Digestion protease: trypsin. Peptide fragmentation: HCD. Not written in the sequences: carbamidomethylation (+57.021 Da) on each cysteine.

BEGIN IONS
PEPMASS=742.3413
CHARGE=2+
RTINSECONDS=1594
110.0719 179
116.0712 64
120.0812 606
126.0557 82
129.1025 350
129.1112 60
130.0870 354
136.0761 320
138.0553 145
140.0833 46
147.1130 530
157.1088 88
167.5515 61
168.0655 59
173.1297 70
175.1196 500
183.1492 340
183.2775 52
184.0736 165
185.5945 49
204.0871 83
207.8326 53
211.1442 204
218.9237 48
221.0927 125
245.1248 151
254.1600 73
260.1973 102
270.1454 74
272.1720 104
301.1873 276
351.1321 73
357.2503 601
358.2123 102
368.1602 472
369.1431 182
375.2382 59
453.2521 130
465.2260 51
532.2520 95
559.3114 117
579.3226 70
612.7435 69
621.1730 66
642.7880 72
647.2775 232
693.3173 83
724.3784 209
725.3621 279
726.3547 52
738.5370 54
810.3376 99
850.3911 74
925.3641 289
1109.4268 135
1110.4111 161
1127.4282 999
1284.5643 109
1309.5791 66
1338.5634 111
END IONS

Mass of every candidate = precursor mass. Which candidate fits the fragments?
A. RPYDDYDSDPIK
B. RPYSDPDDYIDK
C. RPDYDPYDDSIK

Choice A, RPYDDYDSDPIK. A count of matched b and y ions gives 11 for A, 2 for B and 6 for C.

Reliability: 99%
Peak assignments:
y1 147.1130
y2 260.1973
y3 357.2503
y5 559.3114
b2 254.1600
b4 532.2520
b5 647.2775
b6 810.3376
b7 925.3641
b9 1127.4282
b10(2+) 612.7435
y1-H2O 129.1025
y1-NH3 130.0870
b9-H2O 1109.4268
b9-NH3 1110.4111
a1 129.1112
int. PI-CO 183.1492
int. PI 211.1442
imm(Y) 136.0761